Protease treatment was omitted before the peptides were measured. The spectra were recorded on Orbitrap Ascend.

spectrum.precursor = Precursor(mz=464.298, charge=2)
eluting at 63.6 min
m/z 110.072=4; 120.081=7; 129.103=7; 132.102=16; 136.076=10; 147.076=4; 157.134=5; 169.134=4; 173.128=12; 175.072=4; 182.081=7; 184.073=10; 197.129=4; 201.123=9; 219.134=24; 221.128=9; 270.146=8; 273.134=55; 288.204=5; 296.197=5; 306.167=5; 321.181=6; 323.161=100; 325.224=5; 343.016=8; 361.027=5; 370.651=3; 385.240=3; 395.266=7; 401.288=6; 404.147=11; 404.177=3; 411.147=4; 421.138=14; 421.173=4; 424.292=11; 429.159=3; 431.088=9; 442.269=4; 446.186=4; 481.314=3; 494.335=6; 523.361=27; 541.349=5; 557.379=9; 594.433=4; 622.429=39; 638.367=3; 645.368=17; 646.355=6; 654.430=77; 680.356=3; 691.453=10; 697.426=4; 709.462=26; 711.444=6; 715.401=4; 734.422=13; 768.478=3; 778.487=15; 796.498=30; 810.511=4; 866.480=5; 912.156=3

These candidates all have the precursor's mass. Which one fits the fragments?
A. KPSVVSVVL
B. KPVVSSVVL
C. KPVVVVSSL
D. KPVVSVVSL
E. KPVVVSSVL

KPVVVVSSL, labeled C.

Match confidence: high
Explained peaks:
y1: 132.102
y2-H2O: 201.123
y2: 219.134
PVV internal: 296.197
y3: 306.167
b3: 325.224
PVVV internal: 395.266
b4: 424.292
PVVVV internal: 494.335
b5: 523.361
a6: 594.433
b6: 622.429
b7-H2O: 691.453
b7: 709.462
b8-H2O: 778.487
b8: 796.498